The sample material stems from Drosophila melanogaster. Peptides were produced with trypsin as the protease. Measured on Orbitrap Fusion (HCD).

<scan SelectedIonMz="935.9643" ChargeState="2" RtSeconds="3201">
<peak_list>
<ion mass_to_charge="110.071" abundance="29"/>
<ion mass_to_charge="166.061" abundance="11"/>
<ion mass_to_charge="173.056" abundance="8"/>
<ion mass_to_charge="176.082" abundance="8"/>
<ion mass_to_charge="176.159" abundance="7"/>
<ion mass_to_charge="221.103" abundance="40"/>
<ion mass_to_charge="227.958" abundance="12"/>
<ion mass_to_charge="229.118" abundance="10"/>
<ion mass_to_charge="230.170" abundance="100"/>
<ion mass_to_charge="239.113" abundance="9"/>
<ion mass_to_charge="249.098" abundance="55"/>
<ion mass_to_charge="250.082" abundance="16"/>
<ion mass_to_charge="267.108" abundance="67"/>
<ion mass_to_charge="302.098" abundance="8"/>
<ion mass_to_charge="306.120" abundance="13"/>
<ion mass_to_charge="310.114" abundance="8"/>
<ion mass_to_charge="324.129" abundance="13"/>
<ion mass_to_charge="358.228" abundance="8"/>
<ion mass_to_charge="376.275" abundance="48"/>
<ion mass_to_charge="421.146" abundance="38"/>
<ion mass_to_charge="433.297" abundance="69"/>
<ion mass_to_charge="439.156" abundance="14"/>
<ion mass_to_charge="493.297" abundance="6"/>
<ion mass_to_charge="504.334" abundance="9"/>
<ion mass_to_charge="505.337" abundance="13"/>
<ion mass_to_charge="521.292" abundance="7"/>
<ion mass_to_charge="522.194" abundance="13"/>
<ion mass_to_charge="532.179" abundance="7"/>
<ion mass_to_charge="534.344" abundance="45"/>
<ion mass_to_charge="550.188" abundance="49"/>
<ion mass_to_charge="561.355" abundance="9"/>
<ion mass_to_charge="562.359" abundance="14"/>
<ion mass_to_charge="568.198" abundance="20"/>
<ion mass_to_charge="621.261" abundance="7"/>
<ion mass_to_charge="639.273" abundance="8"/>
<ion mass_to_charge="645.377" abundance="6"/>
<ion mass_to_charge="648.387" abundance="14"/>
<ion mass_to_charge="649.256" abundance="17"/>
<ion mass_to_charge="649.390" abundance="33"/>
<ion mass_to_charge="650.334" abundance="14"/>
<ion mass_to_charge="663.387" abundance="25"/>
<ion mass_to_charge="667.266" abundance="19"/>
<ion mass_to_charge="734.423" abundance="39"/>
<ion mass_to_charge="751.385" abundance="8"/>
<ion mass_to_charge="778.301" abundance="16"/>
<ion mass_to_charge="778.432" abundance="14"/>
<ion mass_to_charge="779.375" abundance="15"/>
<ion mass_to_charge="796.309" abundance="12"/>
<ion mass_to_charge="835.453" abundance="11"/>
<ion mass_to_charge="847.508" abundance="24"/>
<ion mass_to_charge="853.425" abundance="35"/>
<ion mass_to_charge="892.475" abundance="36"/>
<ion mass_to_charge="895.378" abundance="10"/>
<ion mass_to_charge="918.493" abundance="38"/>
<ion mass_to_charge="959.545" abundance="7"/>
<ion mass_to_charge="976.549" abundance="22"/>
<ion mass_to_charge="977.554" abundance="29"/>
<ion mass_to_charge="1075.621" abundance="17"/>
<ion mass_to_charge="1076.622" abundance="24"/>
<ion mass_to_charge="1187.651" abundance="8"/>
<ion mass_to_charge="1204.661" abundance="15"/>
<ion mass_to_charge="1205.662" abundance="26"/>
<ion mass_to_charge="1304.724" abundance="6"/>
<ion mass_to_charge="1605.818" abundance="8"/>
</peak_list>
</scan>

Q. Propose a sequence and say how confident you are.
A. EHGDEVEVELAETGK(+229.16) (confident, 99%)

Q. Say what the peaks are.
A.
230.17,tag ion
433.30,y2
267.11,b2
249.10,b2-H2O
550.19,b5-H2O
376.28,y1
534.34,y3
734.42,y5
421.15,b4-H2O
110.07,Imm-H
663.39,y4
847.51,y6
976.55,y7
568.20,b5
667.27,b6
649.26,b6-H2O
1075.62,y8
778.30,b7-H2O
1204.66,y9
439.16,b4
306.12,b3-H2O
324.13,b3
796.31,b7
229.12,int(EV)
895.38,b8
239.11,a2
302.10,int(GDE)
310.11,int(HGD)
173.06,int(GD)
639.27,a6
645.38,y4-H2O

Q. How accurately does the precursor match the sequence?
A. Expected m/z 935.9652; deviation -1.0 ppm.

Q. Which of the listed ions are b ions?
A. b2, b3, b4, b5, b6, b7 and b8.

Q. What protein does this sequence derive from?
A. Myosin heavy chain, non-muscle (zip, Q99323), residues 100 to 114 (not unique: other genes encoding it, 3).

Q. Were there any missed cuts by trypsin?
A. Count: 0.